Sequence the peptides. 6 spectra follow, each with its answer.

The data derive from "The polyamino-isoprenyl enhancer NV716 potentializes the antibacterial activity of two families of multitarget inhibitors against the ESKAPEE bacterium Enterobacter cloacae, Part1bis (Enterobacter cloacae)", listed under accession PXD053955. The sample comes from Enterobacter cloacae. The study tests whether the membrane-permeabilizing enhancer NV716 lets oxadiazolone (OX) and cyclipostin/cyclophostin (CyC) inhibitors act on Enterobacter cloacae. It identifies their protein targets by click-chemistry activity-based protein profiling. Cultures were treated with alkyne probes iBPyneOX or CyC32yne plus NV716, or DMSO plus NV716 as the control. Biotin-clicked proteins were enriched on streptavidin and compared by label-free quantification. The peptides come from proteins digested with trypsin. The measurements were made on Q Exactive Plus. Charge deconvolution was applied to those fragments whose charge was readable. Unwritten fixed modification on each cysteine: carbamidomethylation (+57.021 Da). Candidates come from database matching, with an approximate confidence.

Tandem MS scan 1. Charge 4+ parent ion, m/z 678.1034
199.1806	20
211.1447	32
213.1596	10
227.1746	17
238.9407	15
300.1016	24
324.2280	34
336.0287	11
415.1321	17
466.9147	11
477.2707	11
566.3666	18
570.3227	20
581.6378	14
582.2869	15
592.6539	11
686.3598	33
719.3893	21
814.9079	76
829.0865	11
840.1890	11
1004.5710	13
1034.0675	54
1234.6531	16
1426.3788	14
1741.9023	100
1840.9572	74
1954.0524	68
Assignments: 199.1806 int. LL-CO, 211.1447 int. PL, 213.1596 int. LV, 227.1746 int. LL, 300.1016 b3-H2O, 324.2280 int. PLL, 415.1321 b4-H2O, 686.3598 y11++, 814.9079 y14++, 1034.0675 y18++, 1234.6531 y10, 1741.9023 y15, 1840.9572 y16, 1954.0524 y17
Call: EGMDPLLLVLAADHAIEENDKFIR
Probability correct: 0.90
Mass error: +0.1 ppm
Source protein: mannose-1-phosphate guanylyltransferase (HWQ14_12995, A0A7H8UFG3)
Residues the ladder does not order: E1-L6, A11-D13, A15-R24

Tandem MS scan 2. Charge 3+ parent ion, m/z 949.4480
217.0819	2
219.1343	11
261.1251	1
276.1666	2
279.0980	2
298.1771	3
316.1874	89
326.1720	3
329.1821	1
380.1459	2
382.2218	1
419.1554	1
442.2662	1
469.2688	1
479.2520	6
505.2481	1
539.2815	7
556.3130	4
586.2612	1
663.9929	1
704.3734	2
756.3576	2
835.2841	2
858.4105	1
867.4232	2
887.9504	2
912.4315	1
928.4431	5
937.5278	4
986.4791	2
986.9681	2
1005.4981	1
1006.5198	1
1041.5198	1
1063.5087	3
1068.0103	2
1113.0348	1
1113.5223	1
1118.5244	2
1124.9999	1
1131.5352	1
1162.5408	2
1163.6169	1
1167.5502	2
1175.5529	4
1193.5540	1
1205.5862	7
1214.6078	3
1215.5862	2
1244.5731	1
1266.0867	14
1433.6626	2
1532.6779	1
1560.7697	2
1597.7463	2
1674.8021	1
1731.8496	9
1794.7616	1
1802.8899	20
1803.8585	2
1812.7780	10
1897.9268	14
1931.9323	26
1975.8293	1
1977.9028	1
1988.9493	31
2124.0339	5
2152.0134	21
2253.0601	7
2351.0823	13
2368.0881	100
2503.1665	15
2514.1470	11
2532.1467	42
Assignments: 217.0819 int. ES, 219.1343 y2, 261.1251 int. YP, 279.0980 int. DY, 298.1771 y3-H2O, 316.1874 y3, 329.1821 b3, 380.1459 int. YTD, 382.2218 int. PQR, 442.2662 b4, 469.2688 b8++, 479.2520 y4, 539.2815 b5-NH3, 556.3130 b5, 937.5278 b8, 1068.0103 b20-NH3++, 1118.5244 b21-NH3++, 1163.6169 b10, 1175.5529 b22-H2O++, 1266.0867 b23++, 1560.7697 b13, 1731.8496 b16, 1794.7616 y17-H2O, 1802.8899 b17, 1812.7780 y17, 1931.9323 b18, 1988.9493 b19, 2152.0134 b20, 2253.0601 b21, 2351.0823 b22-NH3, 2368.0881 b22, 2514.1470 b23-NH3
Call: KAELNPQRPESFYGGGAEGYTDYPSL
Probability correct: 0.99
Mass error: +0.9 ppm
Residues the ladder does not order: K1-E3, P6-R8, S11-Y13, S25-L26

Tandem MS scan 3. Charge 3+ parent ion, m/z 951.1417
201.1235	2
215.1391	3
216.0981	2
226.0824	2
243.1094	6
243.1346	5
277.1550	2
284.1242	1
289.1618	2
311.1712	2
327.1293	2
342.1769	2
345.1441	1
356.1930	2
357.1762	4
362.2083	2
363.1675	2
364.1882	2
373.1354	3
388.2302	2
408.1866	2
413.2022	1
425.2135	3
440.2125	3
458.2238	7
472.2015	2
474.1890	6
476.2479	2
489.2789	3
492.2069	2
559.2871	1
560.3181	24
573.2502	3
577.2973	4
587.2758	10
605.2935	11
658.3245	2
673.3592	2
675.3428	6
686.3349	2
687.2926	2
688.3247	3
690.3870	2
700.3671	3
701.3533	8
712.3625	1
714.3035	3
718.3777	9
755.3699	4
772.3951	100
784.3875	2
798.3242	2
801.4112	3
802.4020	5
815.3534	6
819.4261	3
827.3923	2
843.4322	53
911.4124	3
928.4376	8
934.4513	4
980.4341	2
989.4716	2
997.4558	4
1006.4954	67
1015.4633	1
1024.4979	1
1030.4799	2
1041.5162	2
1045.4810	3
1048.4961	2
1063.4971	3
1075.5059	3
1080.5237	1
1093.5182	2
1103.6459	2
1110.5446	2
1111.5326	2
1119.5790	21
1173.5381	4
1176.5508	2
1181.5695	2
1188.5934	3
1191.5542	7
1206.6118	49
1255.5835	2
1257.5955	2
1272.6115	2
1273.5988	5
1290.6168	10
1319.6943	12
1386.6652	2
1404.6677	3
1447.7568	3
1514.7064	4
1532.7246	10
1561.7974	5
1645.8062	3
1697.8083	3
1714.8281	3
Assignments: 201.1235 int. LS, 215.1391 a2, 216.0981 int. NT, 243.1094 int. NQ, 243.1346 b2, 277.1550 int. LY, 284.1242 int. APD, 289.1618 y2, 342.1769 int. QVN, 356.1930 int. NQL, 357.1762 b3, 362.2083 int. TFL, 363.1675 int. NTF, 364.1882 int. SLY, 373.1354 int. DEQ, 388.2302 y3, 440.2125 b4-H2O, 458.2238 b4, 472.2015 int. DEQV, 476.2479 int. NTFL, 489.2789 y4, 492.2069 int. ENTF, 560.3181 y5, 577.2973 a5, 605.2935 b5, 675.3428 y6, 690.3870 a6, 700.3671 b6-H2O, 701.3533 b6-NH3, 718.3777 b6, 755.3699 y7-NH3, 772.3951 y7, 801.4112 b7-H2O, 802.4020 b7-NH3, 819.4261 b7, 843.4322 y8, 934.4513 b8, 989.4716 y9-NH3, 1006.4954 y9, 1045.4810 b9-H2O, 1063.4971 b9, 1119.5790 y10, 1173.5381 b10-H2O, 1188.5934 y11-H2O, 1191.5542 b10, 1206.6118 y11, 1272.6115 b11-H2O, 1273.5988 b11-NH3, 1290.6168 b11, 1319.6943 y12, 1386.6652 b12-H2O, 1404.6677 b12, 1447.7568 y13, 1514.7064 b13-H2O, 1532.7246 b13, 1561.7974 y14, 1645.8062 b14, 1714.8281 b15-H2O
Call: IENTFLTDEQVNQLSLYAPDATVNR
Probability correct: 0.99
Mass error: -0.1 ppm
Residues the ladder does not order: I1-E2, N24-R25

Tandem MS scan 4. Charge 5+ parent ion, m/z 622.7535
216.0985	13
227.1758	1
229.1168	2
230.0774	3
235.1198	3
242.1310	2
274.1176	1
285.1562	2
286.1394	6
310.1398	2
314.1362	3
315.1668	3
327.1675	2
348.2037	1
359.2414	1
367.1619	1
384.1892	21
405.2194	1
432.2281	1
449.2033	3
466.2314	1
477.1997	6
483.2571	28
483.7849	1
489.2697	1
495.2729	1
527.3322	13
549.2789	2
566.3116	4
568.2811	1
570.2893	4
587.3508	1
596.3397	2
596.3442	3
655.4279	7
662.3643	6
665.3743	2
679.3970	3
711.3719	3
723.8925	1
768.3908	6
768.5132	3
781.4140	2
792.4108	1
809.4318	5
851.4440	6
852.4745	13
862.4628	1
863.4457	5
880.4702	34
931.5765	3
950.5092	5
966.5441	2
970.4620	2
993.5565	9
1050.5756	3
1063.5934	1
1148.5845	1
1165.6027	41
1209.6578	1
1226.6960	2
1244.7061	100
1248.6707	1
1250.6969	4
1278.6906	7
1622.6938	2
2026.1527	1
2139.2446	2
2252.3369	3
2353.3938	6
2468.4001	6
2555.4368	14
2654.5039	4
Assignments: 227.1758 b2, 359.2414 y3, 587.3508 y5, 852.4745 y22+++, 966.5441 y8, 1063.5934 b19-H2O++, 1209.6578 y10, 2026.1527 y17, 2139.2446 y18, 2252.3369 y19, 2353.3938 y20, 2468.4001 y21, 2555.4368 y22, 2654.5039 y23
Call: LIDNVSDTLILRPLISHDKEHIIDLAR
Probability correct: 0.90
Mass error: +0.5 ppm
Source protein: tRNA sulfurtransferase (thiI, A0A2T4XZG5)
Residues the ladder does not order: D3-N4, L11-H17, D18-K19, E20-I22, I23-D24, L25-R27

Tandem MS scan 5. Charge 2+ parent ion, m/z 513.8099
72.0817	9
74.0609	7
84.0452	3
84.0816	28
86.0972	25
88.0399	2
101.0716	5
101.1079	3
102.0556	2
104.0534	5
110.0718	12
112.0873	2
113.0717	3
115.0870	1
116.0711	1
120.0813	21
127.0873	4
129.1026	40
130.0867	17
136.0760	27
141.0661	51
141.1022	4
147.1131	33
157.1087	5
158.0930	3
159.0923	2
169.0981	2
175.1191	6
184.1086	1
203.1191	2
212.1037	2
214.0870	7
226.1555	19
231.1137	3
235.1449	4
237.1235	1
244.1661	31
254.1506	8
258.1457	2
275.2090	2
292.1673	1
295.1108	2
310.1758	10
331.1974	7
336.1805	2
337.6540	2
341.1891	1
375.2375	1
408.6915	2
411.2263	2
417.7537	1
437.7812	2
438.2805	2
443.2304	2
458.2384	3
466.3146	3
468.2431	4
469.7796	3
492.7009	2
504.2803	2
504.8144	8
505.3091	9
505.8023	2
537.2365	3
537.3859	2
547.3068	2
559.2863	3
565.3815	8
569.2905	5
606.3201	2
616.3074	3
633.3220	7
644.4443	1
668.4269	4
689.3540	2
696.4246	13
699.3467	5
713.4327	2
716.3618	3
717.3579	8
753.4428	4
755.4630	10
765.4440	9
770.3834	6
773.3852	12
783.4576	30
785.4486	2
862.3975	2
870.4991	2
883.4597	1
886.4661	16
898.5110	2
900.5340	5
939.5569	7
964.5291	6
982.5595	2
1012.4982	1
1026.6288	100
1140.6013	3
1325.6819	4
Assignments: 72.0817 V immonium, 84.0816 K-NH3 immonium, 86.0972 L/I immonium, 101.1079 K immonium, 104.0534 M immonium, 112.0873 R-NH3 immonium, 129.1026 y1-H2O, 130.0867 y1-NH3, 147.1131 y1, 226.1555 y2-H2O, 244.1661 y2, 331.1974 y3, 466.3146 b4, 537.3859 a5, 565.3815 b5, 668.4269 a6, 696.4246 b6, 755.4630 a7, 765.4440 b7-H2O, 783.4576 b7
Call: RPLVVMSPK
Probability correct: 0.99
Mass error: -0.3 ppm
Residues the ladder does not order: R1-V4

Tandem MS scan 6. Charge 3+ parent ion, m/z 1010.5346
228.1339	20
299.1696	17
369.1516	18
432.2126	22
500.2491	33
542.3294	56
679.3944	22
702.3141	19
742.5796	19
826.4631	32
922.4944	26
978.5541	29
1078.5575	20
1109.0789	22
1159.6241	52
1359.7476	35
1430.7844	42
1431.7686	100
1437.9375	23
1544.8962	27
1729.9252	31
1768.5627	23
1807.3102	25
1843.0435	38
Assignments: 369.1516 b4-H2O, 500.2491 b5, 542.3294 y6, 679.3944 y7, 826.4631 y8, 1159.6241 y11, 1359.7476 y13, 1430.7844 y14
Call: ANSNICTSQVLLANIASLYAVFHGPAGLK
Probability correct: 0.90
Mass error: +0.5 ppm
Source protein: Glycine dehydrogenase (decarboxylating) (gcvP, A0A144PSV8)
Residues the ladder does not order: A1-I5, C6-I15, S17-L18, Y19-V21, G24-K29